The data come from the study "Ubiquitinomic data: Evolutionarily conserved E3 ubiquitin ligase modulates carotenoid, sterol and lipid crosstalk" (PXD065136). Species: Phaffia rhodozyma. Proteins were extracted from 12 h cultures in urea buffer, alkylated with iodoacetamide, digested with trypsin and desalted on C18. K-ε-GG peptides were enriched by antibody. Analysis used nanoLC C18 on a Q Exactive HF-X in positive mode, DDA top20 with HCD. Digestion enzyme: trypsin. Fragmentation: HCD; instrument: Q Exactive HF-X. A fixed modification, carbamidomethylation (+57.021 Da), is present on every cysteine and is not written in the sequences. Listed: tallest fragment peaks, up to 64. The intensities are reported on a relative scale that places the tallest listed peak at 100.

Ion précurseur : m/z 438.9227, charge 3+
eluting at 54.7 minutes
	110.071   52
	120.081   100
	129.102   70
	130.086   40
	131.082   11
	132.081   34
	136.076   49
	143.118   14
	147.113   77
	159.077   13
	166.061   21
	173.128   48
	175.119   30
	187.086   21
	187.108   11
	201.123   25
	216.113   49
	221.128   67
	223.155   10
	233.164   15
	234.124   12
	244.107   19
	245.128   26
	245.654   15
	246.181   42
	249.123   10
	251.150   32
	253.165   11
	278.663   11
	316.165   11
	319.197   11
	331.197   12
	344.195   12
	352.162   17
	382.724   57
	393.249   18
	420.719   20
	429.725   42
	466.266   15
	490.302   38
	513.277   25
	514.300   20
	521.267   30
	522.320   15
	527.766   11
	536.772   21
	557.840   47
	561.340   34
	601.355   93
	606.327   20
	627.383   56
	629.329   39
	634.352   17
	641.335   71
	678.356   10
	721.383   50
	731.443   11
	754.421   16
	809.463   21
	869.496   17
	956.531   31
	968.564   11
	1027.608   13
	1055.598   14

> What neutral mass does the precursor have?
Result 1313.746 Da; calc: (m/z − 1.00728) × 3.

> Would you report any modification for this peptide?
No reportable modification.

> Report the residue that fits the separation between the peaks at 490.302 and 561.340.
A residue mass of 71.037, that of alanine (A), matches the observed gap of 71.038.

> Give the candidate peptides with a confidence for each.
1. LRQDAGIAPFVK (99%)

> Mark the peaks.
Imm-F at 120.081; y1-H2O at 129.102; y1-NH3 at 130.086; y1 at 147.113; y4(2+) at 245.654; y2 at 246.181; b2-NH3 at 253.165; internal APF at 316.165; internal PFV at 344.195; y3 at 393.249; y4 at 490.302; b4 at 513.277; y5 at 561.340; b6 at 641.335; y7 at 731.443; b7 at 754.421

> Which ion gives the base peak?
m/z 120.081 is due to Imm-F, that is, the immonium ion of phenylalanine.

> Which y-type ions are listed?
y1, y2, y3, y4, y5 and y7.

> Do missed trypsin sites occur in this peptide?
Cleavage was missed after R2, for a total of 1.

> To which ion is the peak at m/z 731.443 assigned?
The peak at m/z 731.443 comes from y7, that is, the last 7 residues (GIAPFVK), charge 1+.